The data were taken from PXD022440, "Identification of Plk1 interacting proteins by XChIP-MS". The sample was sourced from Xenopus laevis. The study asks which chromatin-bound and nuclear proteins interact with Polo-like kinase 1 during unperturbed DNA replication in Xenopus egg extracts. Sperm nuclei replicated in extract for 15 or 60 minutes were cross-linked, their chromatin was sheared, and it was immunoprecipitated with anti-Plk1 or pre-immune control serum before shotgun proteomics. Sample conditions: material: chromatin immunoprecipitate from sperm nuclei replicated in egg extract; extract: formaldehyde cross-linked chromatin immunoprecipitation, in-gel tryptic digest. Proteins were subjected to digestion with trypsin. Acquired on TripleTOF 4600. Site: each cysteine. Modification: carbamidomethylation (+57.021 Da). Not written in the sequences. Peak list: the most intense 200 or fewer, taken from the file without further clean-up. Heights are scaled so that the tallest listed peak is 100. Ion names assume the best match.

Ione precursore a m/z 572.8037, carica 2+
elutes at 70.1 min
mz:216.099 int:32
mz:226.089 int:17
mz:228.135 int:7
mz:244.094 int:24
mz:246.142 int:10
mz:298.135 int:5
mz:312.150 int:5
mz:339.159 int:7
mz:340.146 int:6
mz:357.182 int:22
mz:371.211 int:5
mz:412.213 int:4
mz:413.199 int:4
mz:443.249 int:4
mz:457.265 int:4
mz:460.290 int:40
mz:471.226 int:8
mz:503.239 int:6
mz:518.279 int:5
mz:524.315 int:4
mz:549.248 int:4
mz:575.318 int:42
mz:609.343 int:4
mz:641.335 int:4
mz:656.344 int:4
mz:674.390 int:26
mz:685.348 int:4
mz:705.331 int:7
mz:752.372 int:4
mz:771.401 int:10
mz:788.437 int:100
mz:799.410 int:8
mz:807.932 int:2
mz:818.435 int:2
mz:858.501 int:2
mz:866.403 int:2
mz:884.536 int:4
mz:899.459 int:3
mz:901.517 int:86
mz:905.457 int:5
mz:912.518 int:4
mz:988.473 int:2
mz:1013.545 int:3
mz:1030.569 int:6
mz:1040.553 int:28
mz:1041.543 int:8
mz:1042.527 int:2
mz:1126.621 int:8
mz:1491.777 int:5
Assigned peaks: 460.290: y4 | 575.318: y5 | 674.390: y6 | 788.437: y7 | 901.517: y8 | 1030.569: y9 | 244.094: b2 | 357.182: b3 | 471.226: b4 | 899.459: b8 | 771.401: y7-17 | 1013.545: y9-17 | 226.089: b2-18 | 340.146: b3-17 | 216.099: a2 | 228.135: internal IN
Match: NEINVDTLAR, secure
Molecular formula: C47H81N15O18
Calculated mass: 1143.5884 Da
Precursor error: +3.9 ppm
Share of listed intensity explained: 71%
Cleavages seen: 7 of 9
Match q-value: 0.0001
Measured neutral mass: 1143.593 Da
Order not fixed by the main ion series: T7-L8, A9-R10